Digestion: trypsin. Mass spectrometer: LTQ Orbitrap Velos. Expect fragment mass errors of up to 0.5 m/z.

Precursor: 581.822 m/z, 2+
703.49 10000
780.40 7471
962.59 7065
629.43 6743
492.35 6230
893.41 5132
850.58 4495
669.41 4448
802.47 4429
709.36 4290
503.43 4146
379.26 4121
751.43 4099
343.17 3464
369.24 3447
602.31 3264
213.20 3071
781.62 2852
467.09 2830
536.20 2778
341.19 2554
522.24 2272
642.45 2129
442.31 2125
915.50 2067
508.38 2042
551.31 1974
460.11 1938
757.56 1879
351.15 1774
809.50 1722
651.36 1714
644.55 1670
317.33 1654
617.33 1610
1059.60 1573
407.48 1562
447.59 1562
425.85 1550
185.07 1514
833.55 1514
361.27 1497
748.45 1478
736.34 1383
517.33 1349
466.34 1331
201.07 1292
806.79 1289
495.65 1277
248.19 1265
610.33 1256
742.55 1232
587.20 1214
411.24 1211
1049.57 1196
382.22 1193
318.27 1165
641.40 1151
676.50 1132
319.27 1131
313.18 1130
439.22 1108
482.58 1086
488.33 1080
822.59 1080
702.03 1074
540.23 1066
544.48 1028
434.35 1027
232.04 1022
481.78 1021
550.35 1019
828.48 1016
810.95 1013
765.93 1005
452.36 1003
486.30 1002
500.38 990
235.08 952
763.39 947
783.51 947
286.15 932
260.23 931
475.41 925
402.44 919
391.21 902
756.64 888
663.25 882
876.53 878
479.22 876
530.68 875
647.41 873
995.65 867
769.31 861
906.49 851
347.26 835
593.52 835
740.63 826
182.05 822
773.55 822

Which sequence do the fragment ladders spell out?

Since the precursor at m/z 581.822 has charge 2+, its neutral mass is 1161.629 Da.

y-ion series, C-terminus onward, starting at 19.018 (water plus a proton):
y2 260.23: +241.21 = a gap (could be K/Q + L/I, in either order)
y3 317.33: +57.10 = G
y4 503.43: +186.10 = W
y5 602.31: +98.88 = V
y6 703.49: +101.18 = T
y7 802.47: +98.98 = V
y8 962.59: +160.12 = C(+57.02)
y9 1049.57: +86.98 = S
Beyond the last y ion, up to the whole peptide (MH+): 113.07 = L/I

b series, N-terminal end first, starting from the mass of a proton (1.007):
b2 201.07: +200.06 = a gap (could be A + E, or L/I + S, or T + V, in either order)
b3 361.27: +160.20 = C(+57.02)
b4 460.11: +98.84 = V

From these steps alone: LSC[Carbamidomethyl]VTVWG(241.21 Da). Each L may be isoleucine.

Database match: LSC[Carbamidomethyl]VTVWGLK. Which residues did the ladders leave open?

241.21 Da is LK, whose residues add up to 241.179.
The peptide's calculated mass is 1161.622 Da.

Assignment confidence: confident
Peak annotations: 201.07 b2 | 260.23 y2 | 317.33 y3 | 343.17 b3-H2O | 361.27 b3 | 442.31 b4-H2O | 460.11 b4 | 503.43 y4 | 602.31 y5 | 642.45 b6-H2O | 703.49 y6 | 802.47 y7 | 828.48 b7-H2O | 962.59 y8 | 1049.57 y9